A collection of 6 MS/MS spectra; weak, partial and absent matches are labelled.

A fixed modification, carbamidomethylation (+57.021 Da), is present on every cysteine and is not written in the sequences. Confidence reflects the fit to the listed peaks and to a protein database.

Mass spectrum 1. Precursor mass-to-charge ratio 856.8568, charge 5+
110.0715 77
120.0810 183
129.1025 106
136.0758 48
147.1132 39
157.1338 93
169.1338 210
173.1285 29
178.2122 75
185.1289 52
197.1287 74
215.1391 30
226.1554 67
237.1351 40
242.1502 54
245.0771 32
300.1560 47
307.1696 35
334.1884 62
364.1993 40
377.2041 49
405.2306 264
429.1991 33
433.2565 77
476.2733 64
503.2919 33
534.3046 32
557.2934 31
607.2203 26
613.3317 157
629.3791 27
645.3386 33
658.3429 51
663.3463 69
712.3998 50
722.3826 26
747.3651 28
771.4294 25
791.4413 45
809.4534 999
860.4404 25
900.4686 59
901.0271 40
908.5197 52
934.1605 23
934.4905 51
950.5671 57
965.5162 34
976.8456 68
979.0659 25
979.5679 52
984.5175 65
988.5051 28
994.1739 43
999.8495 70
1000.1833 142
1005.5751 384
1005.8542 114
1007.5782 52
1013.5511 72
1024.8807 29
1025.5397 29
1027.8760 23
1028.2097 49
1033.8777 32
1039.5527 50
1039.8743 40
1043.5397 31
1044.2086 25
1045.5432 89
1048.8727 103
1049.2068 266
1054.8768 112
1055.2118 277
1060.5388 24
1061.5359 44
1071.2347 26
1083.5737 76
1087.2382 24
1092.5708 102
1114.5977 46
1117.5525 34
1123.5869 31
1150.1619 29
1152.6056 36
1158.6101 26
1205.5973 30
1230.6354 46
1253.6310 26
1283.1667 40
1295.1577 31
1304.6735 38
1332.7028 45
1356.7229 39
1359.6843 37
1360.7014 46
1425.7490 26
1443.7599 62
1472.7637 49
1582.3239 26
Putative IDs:
1) AIDEKTLEITLESPKPYFIDM(+15.99)LVHQSFIPVPVHVTEK [confident, 99%]
Peak identities:
  147.1132 y1
  377.2041 y3
  476.2733 y4
  613.3317 y5
  307.1696 y5(2+)
  712.3998 y6
  809.4534 y7
  405.2306 y7(2+)
  908.5197 y8
  1005.5751 y9
  503.2919 y9(2+)
  185.1289 b2
  300.1560 b3
  429.1991 b4
  557.2934 b5
  658.3429 b6
  771.4294 b7
  900.4686 b8
  1013.5511 b9
  1114.5977 b10
  1356.7229 b12
  1443.7599 b13
  722.3826 b13(2+)
  1152.6056 b20(2+)
  934.1605 b24(3+)
  976.8456 b25(3+)
  1005.8542 b26(3+)
  1054.8768 b27(3+)
  1092.5708 b28(3+)
  129.1025 y1-H2O
  791.4413 y7-H2O
  1425.7490 b13-H2O
  157.1338 a2
  169.1338 internal-PV-CO
  197.1287 internal-PV
  215.1391 internal-TL
  226.1554 internal-PK
  237.1351 internal-VH
  245.0771 internal-DE
  334.1884 internal-PVH
  433.2565 internal-VPVH
  534.3046 internal-PVHVT
  629.3791 internal-PVPVHV
  663.3463 internal-PVHVTE
  110.0715 imm. H
  120.0810 imm. F
  136.0758 imm. Y
  934.4905 b24(3+) iso1
  1055.2118 b27(3+) iso1

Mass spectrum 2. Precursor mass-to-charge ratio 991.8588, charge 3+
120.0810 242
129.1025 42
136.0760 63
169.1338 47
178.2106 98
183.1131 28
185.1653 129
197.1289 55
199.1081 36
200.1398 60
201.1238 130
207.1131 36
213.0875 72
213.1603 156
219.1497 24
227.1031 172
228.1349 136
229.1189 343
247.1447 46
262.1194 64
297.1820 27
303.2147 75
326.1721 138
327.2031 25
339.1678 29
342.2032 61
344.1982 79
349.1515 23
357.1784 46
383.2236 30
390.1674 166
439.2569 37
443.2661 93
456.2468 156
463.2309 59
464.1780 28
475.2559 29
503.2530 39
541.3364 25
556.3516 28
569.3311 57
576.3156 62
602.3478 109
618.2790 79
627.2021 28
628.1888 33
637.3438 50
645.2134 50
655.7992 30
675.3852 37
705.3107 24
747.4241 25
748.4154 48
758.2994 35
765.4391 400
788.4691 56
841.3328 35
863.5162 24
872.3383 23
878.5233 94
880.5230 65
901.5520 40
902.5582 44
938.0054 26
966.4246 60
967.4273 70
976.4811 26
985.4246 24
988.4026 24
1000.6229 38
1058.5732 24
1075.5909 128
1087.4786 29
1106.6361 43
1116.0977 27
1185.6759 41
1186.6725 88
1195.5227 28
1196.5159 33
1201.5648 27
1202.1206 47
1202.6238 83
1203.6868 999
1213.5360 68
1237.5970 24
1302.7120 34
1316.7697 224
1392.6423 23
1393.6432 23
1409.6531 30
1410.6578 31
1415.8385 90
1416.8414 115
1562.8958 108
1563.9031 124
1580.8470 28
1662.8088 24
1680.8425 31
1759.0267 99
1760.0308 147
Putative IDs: no confident match

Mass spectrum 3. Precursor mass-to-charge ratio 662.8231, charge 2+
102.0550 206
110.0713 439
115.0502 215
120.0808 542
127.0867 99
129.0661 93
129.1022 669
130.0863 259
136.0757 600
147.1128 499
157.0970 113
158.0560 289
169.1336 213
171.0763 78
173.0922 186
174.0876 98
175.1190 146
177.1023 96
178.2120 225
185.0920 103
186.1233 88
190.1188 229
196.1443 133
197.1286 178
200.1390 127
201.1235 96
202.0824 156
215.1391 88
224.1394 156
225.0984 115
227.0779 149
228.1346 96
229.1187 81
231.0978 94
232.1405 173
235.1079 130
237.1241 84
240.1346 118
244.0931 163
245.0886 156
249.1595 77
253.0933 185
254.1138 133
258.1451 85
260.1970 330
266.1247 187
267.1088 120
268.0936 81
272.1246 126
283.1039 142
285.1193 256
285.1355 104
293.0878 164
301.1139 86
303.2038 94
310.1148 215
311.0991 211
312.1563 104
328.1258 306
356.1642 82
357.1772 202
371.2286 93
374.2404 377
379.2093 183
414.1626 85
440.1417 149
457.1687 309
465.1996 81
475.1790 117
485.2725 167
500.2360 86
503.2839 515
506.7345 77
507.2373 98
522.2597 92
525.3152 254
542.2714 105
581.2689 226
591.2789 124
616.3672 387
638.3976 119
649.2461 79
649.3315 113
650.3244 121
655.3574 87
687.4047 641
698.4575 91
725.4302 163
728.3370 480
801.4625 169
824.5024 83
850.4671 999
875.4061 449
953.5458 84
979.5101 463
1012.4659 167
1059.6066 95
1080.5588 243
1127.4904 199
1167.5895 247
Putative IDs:
1) (+42.01)-NSTEYAIENLK isolated at M+1 [possible, 55%]
2) (+42.01)-N(+0.98)STEYAIENLK [unlikely, 35%]
Deamidation and a 13C precursor both add about 1 Da.
Peak identities (first sequence):
  147.1128 y1
  260.1970 y2
  374.2404 y3
  503.2839 y4
  616.3672 y5
  687.4047 y6
  850.4671 y7
  979.5101 y8
  1080.5588 y9
  1167.5895 y10
  244.0931 b2
  129.1022 y1-H2O
  130.0863 y1-NH3
  485.2725 y4-H2O
  129.0661 a1
  357.1772 internal-IEN
  465.1996 internal-TEYA
  102.0550 imm. E
  136.0757 imm. Y

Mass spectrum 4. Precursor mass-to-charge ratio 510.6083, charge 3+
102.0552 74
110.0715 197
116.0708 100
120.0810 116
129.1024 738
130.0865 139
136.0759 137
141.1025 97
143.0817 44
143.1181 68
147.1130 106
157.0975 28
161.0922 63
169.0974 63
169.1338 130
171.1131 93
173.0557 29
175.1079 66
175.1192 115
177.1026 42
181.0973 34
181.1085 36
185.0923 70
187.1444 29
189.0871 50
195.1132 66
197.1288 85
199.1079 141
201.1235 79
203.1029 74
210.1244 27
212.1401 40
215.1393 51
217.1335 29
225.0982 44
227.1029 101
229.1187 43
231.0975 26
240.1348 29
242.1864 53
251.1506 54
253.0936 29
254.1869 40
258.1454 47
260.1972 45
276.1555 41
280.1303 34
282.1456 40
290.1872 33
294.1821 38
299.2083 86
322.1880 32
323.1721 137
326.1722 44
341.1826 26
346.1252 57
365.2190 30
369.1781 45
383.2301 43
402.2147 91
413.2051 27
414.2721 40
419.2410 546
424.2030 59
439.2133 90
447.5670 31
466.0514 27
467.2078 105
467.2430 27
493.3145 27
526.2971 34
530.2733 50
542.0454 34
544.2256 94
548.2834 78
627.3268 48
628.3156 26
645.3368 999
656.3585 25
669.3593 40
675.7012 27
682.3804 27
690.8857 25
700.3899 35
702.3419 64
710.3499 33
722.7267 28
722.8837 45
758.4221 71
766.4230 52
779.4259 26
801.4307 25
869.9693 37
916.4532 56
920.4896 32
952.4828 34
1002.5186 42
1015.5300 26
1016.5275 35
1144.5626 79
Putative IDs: no peptide assigned

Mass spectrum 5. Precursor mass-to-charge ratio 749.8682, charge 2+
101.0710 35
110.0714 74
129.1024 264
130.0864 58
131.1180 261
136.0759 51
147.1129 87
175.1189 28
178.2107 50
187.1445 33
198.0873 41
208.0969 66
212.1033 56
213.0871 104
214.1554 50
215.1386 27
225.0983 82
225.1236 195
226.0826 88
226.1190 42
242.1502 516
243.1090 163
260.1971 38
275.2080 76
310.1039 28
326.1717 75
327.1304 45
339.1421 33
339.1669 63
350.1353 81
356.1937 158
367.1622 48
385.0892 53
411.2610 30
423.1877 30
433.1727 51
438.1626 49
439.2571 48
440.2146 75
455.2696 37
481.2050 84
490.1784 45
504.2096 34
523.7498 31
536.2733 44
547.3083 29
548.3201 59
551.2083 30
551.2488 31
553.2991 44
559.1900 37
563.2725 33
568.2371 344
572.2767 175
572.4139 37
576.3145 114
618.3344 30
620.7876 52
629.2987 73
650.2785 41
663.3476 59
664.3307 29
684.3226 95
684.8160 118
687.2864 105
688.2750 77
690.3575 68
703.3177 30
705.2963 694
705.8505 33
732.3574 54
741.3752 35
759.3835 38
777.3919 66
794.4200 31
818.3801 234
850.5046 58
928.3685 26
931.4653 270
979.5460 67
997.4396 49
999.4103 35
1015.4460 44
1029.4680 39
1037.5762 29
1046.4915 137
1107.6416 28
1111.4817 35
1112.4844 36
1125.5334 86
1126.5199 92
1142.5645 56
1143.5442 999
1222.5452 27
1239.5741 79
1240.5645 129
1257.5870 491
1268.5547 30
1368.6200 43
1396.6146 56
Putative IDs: unidentified

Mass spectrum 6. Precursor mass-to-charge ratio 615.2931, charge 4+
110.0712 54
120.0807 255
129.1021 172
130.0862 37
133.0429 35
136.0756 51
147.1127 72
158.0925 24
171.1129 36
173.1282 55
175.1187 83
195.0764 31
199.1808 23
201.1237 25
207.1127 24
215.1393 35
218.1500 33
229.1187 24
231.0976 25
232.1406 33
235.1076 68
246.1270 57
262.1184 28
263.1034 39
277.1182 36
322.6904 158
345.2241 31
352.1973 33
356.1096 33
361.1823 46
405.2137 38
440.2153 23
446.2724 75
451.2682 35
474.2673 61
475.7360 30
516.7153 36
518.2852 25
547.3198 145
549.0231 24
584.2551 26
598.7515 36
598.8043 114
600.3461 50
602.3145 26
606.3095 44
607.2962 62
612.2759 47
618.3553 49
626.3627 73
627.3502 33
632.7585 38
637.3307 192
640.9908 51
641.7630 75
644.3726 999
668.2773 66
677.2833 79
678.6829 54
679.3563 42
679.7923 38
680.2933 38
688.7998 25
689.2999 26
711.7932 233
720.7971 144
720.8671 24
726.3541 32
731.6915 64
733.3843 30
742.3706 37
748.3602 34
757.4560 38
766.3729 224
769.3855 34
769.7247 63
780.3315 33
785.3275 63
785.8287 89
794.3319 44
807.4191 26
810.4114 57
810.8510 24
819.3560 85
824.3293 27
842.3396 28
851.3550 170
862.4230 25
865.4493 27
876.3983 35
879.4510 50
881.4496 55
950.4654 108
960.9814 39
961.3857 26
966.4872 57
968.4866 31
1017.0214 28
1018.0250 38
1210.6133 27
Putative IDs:
1) KSNEM(+15.99)M(+15.99)AHAYSASFNIPTTGLR [confident, 99%]
Peak identities:
  175.1187 y1
  345.2241 y3
  446.2724 y4
  547.3198 y5
  644.3726 y6
  322.6904 y6(2+)
  757.4560 y7
  824.3293 b7
  961.3857 b8
  516.7153 b9(2+)
  641.7630 b11(2+)
  677.2833 b12(2+)
  720.7971 b13(2+)
  794.3319 b14(2+)
  851.3550 b15(2+)
  158.0925 y1-NH3
  626.3627 y6-H2O
  627.3502 y6-NH3
  689.2999 b6-CH4SO
  632.7585 b11-H2O(2+)
  668.2773 b12-H2O(2+)
  711.7932 b13-H2O(2+)
  785.3275 b14-H2O(2+)
  171.1129 internal-GL
  207.1127 internal-AY-CO
  235.1076 internal-AY
  262.1184 internal-FN
  110.0712 imm. H
  120.0807 imm. F
  136.0756 imm. Y
  785.8287 b14-H2O(2+) iso1

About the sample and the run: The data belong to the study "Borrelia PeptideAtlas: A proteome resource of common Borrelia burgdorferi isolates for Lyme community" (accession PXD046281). Sampled organism(s): Borreliella burgdorferi.